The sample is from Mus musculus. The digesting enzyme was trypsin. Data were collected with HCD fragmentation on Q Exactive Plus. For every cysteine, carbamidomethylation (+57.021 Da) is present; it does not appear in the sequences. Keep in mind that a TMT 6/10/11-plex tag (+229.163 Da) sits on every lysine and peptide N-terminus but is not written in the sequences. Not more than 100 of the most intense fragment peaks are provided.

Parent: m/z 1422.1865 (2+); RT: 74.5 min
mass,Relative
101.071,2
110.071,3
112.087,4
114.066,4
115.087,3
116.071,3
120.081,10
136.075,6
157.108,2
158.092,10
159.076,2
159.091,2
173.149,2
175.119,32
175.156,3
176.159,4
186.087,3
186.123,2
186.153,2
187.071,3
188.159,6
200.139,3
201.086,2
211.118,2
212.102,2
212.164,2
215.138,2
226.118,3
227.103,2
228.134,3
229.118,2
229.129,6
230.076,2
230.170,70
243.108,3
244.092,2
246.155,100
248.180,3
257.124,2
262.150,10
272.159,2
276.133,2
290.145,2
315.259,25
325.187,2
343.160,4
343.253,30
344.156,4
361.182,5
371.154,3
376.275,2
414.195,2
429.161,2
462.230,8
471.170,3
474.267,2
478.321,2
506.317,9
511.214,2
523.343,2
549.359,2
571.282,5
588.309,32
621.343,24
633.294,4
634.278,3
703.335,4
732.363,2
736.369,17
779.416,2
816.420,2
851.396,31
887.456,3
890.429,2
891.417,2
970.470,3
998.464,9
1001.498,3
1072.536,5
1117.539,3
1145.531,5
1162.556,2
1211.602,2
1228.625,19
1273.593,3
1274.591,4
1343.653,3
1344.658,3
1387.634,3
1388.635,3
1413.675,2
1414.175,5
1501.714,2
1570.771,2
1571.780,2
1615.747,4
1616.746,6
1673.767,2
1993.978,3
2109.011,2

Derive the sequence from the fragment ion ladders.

Precursor m/z 1422.1865 at 2+ works out to 2842.358 Da neutral mass.

y ladder, read from the C-terminal end, beginning with water plus a proton (19.018):
y1 175.119: +156.101 = R
y2 246.155: +71.036 = A
y3 361.182: +115.027 = D
y4 474.267: +113.085 = L/I
y5 588.309: +114.042 = N
y6 703.335: +115.026 = D
y7 816.420: +113.085 = L/I
y8 887.456: +71.036 = A
y9 1001.498: +114.042 = N
y10 1072.536: +71.038 = A
y ion 1228.625: +156.089 = a gap, perhaps R, or G + V
y ion 1343.653: +115.028 = D
y ion 1570.771: +227.118 = a gap, perhaps L/I + N, or Q + V
From: last y ion; to: whole peptide (MH+); difference: 1272.59 = an unresolved gap

Starting from a proton (1.007), the b series reads from the N-terminus:
b1 343.253: +342.246 = L/I with the terminal +229.16
b2 506.317: +163.064 = Y
b3 621.343: +115.026 = D
b4 736.369: +115.026 = D
b5 851.396: +115.027 = D
b6 998.464: +147.068 = F
b7 1145.531: +147.067 = F
b8 1273.593: +128.062 = Q
b9 1387.634: +114.041 = N
b11 1615.747: +228.113 = a gap, perhaps D + L/I, or E + V, or M + P

b 1387.634 plus y 1343.653 differs from the neutral mass plus two protons by 113.09 = L/I

So far the sequence reads LYDDDFFQNLD[156.089 Da]ANALDNLDAR, with masses in place of the unread parts. L = Leu or Ile.

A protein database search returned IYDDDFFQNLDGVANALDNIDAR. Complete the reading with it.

GV accounts for the 156.089 gap (calc. 156.090).
The whole peptide comes to 2842.361 Da, against 2842.358 measured.

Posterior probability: 0.99
Labelled peaks: 175.119: y(1), 246.155: y(2), 361.182: y(3), 474.267: y(4), 588.309: y(5), 703.335: y(6), 816.420: y(7), 887.456: y(8), 1001.498: y(9), 1072.536: y(10), 1228.625: y(12), 1343.653: y(13), 1570.771: y(15), 343.253: b(1), 506.317: b(2), 621.343: b(3), 736.369: b(4), 851.396: b(5), 998.464: b(6), 1145.531: b(7), 1273.593: b(8), 1387.634: b(9), 1615.747: b(11), 157.108: y(1)-H2O, 158.092: y(1)-NH3, 229.129: y(2)-NH3, 344.156: y(3)-NH3, 571.282: y(5)-NH3, 1211.602: y(12)-NH3, 315.259: a(1), 478.321: a(2), 970.470: a(6), 1117.539: a(7), 1413.675: p-NH3 2+, 159.076: internal DA-CO, 186.087: internal AN, 187.071: internal DA, 200.139: internal NL-CO, 228.134: internal NL, 229.118: internal LD, 230.076: internal DN, 243.108: internal QN, 257.124: internal ANA, 276.133: internal FQ, 343.160: internal NLD, 414.195: internal NALD, 101.071: Imm-Q, 112.087: Imm-R-NH3, 120.081: Imm-F, 136.075: Imm-Y, 230.170: intact tag, 1274.591: b(8) iso1, 1344.658: y(13) iso1, 1388.635: b(9) iso1, 1414.175: p-NH3 2+ iso1, 1571.780: y(15) iso1, 1616.746: b(11) iso1